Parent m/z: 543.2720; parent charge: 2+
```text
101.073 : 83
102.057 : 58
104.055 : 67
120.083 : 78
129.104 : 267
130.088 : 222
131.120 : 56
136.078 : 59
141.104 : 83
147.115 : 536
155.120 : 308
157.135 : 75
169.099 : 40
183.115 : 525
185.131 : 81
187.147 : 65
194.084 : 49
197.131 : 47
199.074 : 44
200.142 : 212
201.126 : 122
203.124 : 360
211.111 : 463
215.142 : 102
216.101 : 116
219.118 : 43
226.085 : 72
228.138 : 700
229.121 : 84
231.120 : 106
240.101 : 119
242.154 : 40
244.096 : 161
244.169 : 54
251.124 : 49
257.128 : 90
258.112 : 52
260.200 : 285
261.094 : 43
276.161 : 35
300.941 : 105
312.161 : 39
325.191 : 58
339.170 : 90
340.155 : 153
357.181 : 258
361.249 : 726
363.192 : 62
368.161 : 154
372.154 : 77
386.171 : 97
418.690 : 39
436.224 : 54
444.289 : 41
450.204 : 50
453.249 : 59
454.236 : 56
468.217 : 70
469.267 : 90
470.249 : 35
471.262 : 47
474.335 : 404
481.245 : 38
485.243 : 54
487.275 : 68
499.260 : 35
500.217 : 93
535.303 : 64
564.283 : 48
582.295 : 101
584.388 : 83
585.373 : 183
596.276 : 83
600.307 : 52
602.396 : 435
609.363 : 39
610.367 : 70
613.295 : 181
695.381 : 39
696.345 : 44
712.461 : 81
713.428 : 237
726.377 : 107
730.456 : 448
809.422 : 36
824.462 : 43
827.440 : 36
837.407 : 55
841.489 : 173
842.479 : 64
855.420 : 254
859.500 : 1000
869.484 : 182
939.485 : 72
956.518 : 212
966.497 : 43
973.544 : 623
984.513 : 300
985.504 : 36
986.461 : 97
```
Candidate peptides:
1) VMELSYSEK	highly likely, 90%
PTMs: none
Chemical formula: C47H76N10O17S
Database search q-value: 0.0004
Measured neutral mass: 1084.529 Da
Stretches of unproven order: S5-Y6
Ions assigned: 102.057 -> Imm-E, 104.055 -> Imm-M, 129.104 -> y_1-H2O, 130.088 -> y_1-NH3, 136.078 -> Imm-Y, 147.115 -> y_1, 203.124 -> a_2, 231.120 -> b_2, 276.161 -> y_2, 363.192 -> y_3, 613.295 -> y_5, 726.377 -> y_6, 837.407 -> y_7-H2O, 855.420 -> y_7, 986.461 -> y_8
Another precursor seems to contribute: LNEQQITLK (2+), giving 228.138 -> b_2, 260.200 -> y_2, 357.181 -> b_3, 361.249 -> y_3, 474.335 -> y_4, 485.243 -> b_4, 602.396 -> y_5, 730.456 -> y_6, 827.440 -> b_7, 859.500 -> y_7, 973.544 -> y_8

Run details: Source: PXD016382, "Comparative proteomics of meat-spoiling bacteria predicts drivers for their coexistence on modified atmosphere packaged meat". Conditions of this sample: material: bacterial cells; medium: meat simulation medium; time: exponential growth phase. Proteins were subjected to digestion with trypsin. Spectra were recorded on Q Exactive HF-X using HCD fragmentation.